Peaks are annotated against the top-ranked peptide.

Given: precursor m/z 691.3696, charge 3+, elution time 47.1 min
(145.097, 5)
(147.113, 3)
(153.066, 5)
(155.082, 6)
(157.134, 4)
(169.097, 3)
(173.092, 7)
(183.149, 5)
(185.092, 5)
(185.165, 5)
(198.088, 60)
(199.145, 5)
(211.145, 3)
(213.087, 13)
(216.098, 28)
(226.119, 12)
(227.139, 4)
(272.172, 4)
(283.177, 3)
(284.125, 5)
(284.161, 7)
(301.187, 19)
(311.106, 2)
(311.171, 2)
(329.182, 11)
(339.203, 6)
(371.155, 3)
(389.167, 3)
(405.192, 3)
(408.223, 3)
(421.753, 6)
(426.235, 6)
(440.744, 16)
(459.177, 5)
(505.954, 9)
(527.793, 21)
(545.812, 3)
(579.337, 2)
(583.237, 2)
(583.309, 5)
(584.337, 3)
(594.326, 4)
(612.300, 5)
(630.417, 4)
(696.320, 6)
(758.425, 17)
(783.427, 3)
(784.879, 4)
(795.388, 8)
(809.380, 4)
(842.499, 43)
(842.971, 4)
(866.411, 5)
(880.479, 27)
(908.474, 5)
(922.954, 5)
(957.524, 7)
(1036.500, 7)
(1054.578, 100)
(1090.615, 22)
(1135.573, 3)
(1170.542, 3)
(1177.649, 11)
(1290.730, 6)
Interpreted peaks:
* 272.17 = y_2 +PR
* 579.34 = y_5 +GHL
* 783.43 = y_7 +GF
* 880.48 = y_8 +P
* 440.74 = y_8^2+
* 1090.62 = y_10 +PL
* 545.81 = y_10^2+
* 1177.65 = y_11 +S
* 1290.73 = y_12 +L
* 758.43 = y_14^2+ +PQ
* 173.09 = b_2 +AT
* 389.17 = b_4 +ES
* 155.08 = b_2-H2O
* 284.13 = b_3-H2O
* 371.16 = b_4-H2O
* 145.10 = a_2
* 339.20 = int PQL
* 594.33 = int PAPQLS
ID: ATESPAPQLSPLPGFGHLPR (confidence 99%)
Modified residues: none; Precursor error: +0.9 ppm; Matched intensity: 24%; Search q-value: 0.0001; Source protein: Carbonic anhydrase (ccaA, Q54735); Protein's organism: Synechocystis sp.; Precursor neutral mass: 2071.087 Da; Residues whose order the peaks leave open: A1-T2, E3-S4, P5-A6, P7-Q8, P11-L12, G14-F15, G16-L18, P19-R20
Further peaks fit a co-eluting peptide: GSALPDPDSALVLK/2 at m/z 691.88, with y_1 147.11, b_3 216.10, b_4 329.18, b_5 426.24, y_6 630.42, y_8 842.50, y_9 957.52, y_10 1054.58

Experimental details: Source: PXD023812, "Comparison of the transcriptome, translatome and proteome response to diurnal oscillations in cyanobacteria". This sample is of Synechocystis sp. PCC 6803 substr. GT-I origin. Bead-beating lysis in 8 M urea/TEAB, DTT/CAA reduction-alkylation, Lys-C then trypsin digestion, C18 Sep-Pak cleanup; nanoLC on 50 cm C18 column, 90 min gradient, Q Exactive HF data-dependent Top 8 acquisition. The sample: strain: PCC 6803 substrain GT-I; material: cells; medium: BG-11; setting: turbidostat photobioreactor, artificial day-night light regime, 7% CO2. Proteins were subjected to digestion with trypsin. Recorded with HCD fragmentation (instrument: Q Exactive HF).